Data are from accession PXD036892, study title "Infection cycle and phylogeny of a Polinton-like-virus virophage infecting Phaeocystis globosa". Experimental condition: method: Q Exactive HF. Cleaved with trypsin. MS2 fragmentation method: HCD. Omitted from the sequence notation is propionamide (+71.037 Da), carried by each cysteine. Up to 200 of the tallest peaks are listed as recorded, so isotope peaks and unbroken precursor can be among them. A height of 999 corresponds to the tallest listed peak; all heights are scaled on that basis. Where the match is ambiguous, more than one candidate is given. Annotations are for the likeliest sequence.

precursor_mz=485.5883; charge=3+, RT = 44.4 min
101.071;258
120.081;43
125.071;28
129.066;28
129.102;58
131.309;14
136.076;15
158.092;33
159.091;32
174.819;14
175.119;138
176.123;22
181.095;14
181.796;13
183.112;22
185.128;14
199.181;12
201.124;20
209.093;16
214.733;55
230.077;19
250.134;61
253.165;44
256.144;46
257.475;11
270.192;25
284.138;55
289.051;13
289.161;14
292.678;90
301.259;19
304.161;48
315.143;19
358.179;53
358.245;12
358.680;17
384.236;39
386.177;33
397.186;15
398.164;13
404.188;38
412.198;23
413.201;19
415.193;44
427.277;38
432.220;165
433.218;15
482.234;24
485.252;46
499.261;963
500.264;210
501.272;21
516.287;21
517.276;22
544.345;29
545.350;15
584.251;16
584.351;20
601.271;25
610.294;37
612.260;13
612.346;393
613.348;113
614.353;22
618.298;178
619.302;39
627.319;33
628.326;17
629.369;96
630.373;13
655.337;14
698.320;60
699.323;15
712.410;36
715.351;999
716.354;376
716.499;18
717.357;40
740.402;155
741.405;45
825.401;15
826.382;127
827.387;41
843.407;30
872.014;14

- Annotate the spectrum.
  715.351: y5 | 499.261: b4 | 612.346: b5 | 716.354: y5 isotope | 101.071: Imm-Q | 500.264: b4 isotope | 618.298: y4 | 432.220: y3 | 740.402: b6 | 175.119: y1 | 826.382: y6-NH3 | 613.348: b5 isotope | 250.134: b4 2+ | 698.320: y5-NH3 | 284.138: internal-PW | 358.179: y5 2+ | 304.161: y2 | 256.144: internal-PW-CO | 741.405: b6 isotope | 415.193: y3-NH3 | 253.165: b2-NH3 | 827.387: y6-NH3 isotope | 717.357: y5 2nd isotope | 384.236: b3 | 619.302: y4 isotope | 712.410: a6 | 386.177: internal-RND | 158.092: y1-NH3 | 159.091: Imm-W | 843.407: y6 | 601.271: y4-NH3 | 270.192: b2 | 482.234: b4-NH3 | 412.198: internal-QPW | 614.353: b5 2nd isotope | 176.123: y1 isotope | 501.272: b4 2nd isotope | 584.351: a5 | 230.077: internal-ND | 315.143: internal-WQ | 358.680: y5 2+ isotope | 825.401: y6-H2O | 699.323: y5-NH3 isotope

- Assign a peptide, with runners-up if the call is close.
  - IRNDIQPWQER [0.99]

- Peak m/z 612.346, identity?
  m/z 612.346 corresponds to b5, i.e. the first 5 residues (IRNDI), charge 1+.

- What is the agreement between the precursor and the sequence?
  Calculation gives m/z 485.5881, hence an error of +0.3 ppm.